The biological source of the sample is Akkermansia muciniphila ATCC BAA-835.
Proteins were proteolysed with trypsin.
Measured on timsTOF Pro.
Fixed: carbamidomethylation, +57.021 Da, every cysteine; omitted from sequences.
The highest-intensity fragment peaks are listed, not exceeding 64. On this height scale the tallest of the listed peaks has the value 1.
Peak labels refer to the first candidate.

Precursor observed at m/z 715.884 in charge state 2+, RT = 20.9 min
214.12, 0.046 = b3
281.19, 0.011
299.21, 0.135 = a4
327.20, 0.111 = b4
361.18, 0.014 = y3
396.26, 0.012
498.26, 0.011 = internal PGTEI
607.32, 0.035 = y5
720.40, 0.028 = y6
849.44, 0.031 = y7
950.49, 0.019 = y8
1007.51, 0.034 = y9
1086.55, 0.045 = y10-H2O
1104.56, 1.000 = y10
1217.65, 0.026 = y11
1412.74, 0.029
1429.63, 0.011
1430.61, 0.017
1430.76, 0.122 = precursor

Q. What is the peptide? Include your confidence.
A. {"GVGIPGTEIFVGER": 0.99}